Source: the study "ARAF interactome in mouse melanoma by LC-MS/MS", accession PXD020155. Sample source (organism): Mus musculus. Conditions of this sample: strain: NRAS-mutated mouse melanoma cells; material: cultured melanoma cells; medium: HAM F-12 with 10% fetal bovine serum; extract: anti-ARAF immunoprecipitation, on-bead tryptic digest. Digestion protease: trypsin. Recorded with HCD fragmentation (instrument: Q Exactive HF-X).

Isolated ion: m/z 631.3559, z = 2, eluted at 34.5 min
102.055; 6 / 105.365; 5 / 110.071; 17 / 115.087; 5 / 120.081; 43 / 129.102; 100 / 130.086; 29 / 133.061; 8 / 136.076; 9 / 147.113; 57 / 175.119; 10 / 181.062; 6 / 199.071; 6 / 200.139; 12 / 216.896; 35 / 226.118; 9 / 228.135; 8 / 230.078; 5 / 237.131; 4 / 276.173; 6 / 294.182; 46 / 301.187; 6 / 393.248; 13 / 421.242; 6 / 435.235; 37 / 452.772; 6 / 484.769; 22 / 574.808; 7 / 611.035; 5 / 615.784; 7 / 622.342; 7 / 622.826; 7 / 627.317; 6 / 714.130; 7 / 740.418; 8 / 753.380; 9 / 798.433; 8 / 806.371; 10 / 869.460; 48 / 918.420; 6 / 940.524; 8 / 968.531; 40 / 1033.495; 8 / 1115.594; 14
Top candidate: IGHRYIEVFK, confident, 99%
PTMs: none
Chemical formula: C60H92N16O14
Calculated monoisotopic mass: 1260.6979 Da
Precursor mass error: -0.5 ppm
Intensity explained: 71%
Bonds covered: 6 of 9
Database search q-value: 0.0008
Marked peaks:
  147.113 y1
  294.182 y2
  393.248 y3
  798.433 y6
  574.808 y9++
  740.418 b6
  869.460 b7
  435.235 b7++
  968.531 b8
  484.769 b8++
  1115.594 b9
  129.102 y1-H2O
  130.086 y1-NH3
  622.342 precursor-H2O++
  102.055 Imm-E
  110.071 Imm-H
  120.081 Imm-F
  136.076 Imm-Y